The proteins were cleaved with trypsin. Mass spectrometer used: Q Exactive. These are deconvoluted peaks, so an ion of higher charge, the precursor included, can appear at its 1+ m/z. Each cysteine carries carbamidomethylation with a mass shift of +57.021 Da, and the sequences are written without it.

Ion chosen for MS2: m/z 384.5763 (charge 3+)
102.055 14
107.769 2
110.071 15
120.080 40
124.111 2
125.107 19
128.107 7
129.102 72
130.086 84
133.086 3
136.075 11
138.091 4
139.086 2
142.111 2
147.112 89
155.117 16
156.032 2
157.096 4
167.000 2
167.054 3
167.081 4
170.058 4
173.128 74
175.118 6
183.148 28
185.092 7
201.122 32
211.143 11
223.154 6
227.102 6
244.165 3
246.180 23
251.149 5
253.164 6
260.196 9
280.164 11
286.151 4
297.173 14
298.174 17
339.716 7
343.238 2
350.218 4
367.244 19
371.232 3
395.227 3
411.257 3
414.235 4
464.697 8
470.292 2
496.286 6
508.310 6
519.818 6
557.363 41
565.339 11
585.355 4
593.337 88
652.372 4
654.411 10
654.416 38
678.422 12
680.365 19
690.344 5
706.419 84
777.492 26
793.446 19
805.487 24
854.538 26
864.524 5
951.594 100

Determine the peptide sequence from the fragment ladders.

The precursor, m/z 384.5763 with charge state 3+, has neutral mass 1150.707 Da.

y series (read from the C-terminus; start 19.018, water plus a proton):
y1 147.112: +128.094 = K
y2 246.180: +99.068 = V
y? 585.355: +339.175 = a gap, not read here
y? 854.538: +269.183 = tentatively L/I + R, order unknown
y? 951.594: +97.056 = P
Gap from the last y ion to MH+: 200.12 = tentatively L/I + S, or T + V, order unknown

b ions: N-terminus first, starting mass one proton (1.007):
b2 201.122: +200.115 = tentatively L/I + S, or T + V, order unknown
b3 298.174: +97.052 = P
b4 411.257: +113.083 = L/I
b? 793.446: +382.189 = a gap, not read here
Gap from the last b ion to MH+ - H2O: 340.26 = a gap, not read here

b 411.257 plus y 585.355 differs from the neutral mass plus two protons by 156.11 = R
b 793.446 plus y 585.355 differs from the neutral mass plus two protons by 226.08 = tentatively E + P, order unknown
b 793.446 plus y 246.180 differs from the neutral mass plus two protons by 113.10 = L/I

These singly charged ions give only part of the sequence: [gap 200.115]PLR[gap 226.08]LVK. I and L are not distinguished.

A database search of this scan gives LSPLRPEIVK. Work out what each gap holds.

Gap 200.115 -> LS (200.116)
Gap 226.08 -> PE (226.095)
The peptide's calculated mass is 1150.707 Da.

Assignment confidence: 99%
Peak assignments:
mz,ion
102.06,immonium E
129.10,y1-H2O+
130.09,y1-NH3+
147.11,y1+
173.13,a2+
201.12,b2+
246.18,y2+
280.16,b3-H2O+
298.17,b3+
367.24,int PLR
371.23,y6++
411.26,b4+
470.29,y4-H2O+
496.29,int LRPE
519.82,y9++
585.36,y5+
593.34,int PLRPE
706.42,int PLRPEI
793.45,b7+
854.54,y7+
951.59,y8+